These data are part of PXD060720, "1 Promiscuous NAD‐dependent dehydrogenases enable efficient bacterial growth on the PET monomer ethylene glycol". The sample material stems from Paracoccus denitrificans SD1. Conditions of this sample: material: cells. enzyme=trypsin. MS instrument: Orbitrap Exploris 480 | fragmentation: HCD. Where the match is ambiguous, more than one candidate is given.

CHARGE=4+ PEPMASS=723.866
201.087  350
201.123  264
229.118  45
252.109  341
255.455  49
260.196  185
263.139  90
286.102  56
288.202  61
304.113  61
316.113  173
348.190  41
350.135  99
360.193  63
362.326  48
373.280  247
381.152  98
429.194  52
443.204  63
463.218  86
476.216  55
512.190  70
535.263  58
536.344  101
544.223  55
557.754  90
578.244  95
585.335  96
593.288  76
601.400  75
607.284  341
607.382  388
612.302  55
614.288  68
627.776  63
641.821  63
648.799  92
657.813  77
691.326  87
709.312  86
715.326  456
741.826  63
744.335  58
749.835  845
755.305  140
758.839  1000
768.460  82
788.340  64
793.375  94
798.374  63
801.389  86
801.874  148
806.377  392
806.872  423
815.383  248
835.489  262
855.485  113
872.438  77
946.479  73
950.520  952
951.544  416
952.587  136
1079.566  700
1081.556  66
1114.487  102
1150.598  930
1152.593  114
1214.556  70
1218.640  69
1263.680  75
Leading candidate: NHEMKDPVYVTDSLIAEDIDAYLLK
ID confidence: 99%
Modifications: none | Intensity explained: 78% | Cleavages seen: 19 of 24 | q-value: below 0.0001 | Organism: Paracoccus denitrificans
Matched peaks: {"201.09": "int AE", "201.12": "int VT", "229.12": "int DI", "252.11": "b2", "260.20": "y2", "263.14": "int VY", "286.10": "int TDS-H2O", "304.11": "int TDS", "316.11": "int AED", "348.19": "int AYL", "350.14": "int DAY", "360.19": "int PVY", "373.28": "y3", "381.15": "b3", "429.19": "int IAED", "463.22": "int IDAY", "476.22": "b8^2+", "512.19": "b4", "536.34": "y4", "557.75": "b9^2+", "607.28": "b10^2+", "607.38": "y5", "648.80": "b11-H2O^2+", "657.81": "b11^2+", "715.33": "b12^2+", "749.84": "b13-H2O^2+", "755.31": "b6", "758.84": "b13^2+", "806.38": "b14-H2O^2+", "806.87": "b14-NH3^2+", "815.38": "b14^2+", "835.49": "y7", "950.52": "y8", "1079.57": "y9", "1114.49": "b9", "1150.60": "y10", "1263.68": "y11"}